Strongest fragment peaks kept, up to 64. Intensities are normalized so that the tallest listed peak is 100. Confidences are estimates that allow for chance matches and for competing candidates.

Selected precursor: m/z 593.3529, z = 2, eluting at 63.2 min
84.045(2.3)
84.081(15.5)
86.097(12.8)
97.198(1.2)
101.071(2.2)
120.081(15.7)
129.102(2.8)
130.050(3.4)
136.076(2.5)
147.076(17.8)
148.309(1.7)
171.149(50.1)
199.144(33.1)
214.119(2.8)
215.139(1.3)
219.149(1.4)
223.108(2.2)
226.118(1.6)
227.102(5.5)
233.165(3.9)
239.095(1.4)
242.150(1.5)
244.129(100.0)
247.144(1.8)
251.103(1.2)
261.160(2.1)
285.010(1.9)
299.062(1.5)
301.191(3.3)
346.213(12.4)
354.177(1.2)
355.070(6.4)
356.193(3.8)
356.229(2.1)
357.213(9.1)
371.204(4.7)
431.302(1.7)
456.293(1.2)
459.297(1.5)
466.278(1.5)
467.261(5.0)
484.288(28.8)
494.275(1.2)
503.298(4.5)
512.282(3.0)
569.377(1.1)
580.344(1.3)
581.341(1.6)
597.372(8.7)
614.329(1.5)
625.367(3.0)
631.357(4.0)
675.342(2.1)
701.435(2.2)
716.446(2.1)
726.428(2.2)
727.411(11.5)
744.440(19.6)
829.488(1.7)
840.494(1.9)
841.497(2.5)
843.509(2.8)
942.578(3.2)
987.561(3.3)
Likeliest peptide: VVFLK[GG]QLPQ (99%)
Mass error: -0.4 ppm
Backbone bonds with an ion: 7 of 8
Termini: one end was not made by the enzyme
Order taken from the database: none
Ions assigned: {"y1 +Q": 147.076, "y2 +P": 244.129, "y3 +L": 357.213, "y5 +K[GG]Q": 727.411, "y6 +L": 840.494, "y7 +F": 987.561, "b2 +VV": 199.144, "b3 +F": 346.213, "b4 +L": 459.297, "b5 +K[GG]": 701.435, "b6 +Q": 829.488, "b7 +L": 942.578, "y1-NH3": 130.050, "y2-H2O": 226.118, "y2-NH3": 227.102, "y4-H2O": 467.261, "a2": 171.149, "a4": 431.302, "int VF-CO": 219.149, "int FL-CO": 233.165, "int QL": 242.150, "int VF": 247.144, "int FL": 261.160, "int LK[GG]": 356.229, "int K[GG]Q": 371.204, "int LK[GG]Q": 484.288, "int FLK[GG]": 503.298, "int K[GG]QLP": 581.341, "int LK[GG]QL": 597.372, "int FLK[GG]Q": 631.357, "immonium Q-NH3": 84.045, "immonium L/I": 86.097, "immonium Q": 101.071, "immonium F": 120.081}

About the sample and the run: Species of origin: Caenorhabditis elegans. Conditions of this sample: material: whole worms; genotype: wild type; time: day 5 of adulthood; extract: diGly (K-ε-GG) peptide enrichment; treatment: rpn-6 RNAi. Digestion of the proteins employed trypsin. Peptides were fragmented with HCD and the spectra were recorded on Q Exactive HF.